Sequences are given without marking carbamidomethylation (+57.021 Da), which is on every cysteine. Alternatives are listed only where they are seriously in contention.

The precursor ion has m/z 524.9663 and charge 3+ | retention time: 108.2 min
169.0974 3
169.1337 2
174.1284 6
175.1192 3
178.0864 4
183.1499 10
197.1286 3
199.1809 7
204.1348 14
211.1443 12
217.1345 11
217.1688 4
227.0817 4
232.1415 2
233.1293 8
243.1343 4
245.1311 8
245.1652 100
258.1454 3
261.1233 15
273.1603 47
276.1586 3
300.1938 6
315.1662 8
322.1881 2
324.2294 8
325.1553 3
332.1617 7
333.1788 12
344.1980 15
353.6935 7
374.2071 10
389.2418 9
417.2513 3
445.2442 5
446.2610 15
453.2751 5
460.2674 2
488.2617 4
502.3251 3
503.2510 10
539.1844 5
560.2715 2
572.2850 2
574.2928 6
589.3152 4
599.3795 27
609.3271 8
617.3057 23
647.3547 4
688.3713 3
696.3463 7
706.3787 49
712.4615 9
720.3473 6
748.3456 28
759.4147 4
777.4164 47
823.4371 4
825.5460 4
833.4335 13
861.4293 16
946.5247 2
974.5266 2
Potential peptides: {"RPSFEMILPILEK": "99%"}
PTMs: none; Formula: C73H121N17O19S; Calculated monoisotopic mass: 1571.8745 Da; Mass error: +1.6 ppm; Cleavages seen: 8 of 12; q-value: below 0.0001; From protein: Protein kinase domain-containing protein (101744627, A0A8R2ALT0); Position in protein: 437-449; Neutral mass: 1571.877 Da; Residues whose order the peaks leave open: R1-F4, E12-K13
What each peak is:
ion	m/z
y(2)-H2O	258.1454
y(2)	276.1586
y(5)^2+	300.1938
y(3)	389.2418
a(4)	460.2674
b(4)	488.2617
y(4)	502.3251
a(5)	589.3152
y(5)	599.3795
b(5)	617.3057
y(6)	712.4615
a(6)	720.3473
b(6)	748.3456
y(7)	825.5460
a(7)	833.4335
b(7)	861.4293
a(8)	946.5247
b(8)	974.5266

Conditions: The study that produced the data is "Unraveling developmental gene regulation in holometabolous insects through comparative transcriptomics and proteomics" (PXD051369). Source organism: Bombyx mori. Sample details: material: whole animal; time: pupa, day 3 post-pupation; stage: pupa. The sample was digested using trypsin. Fragmentation: HCD; instrument: Orbitrap Exploris 480.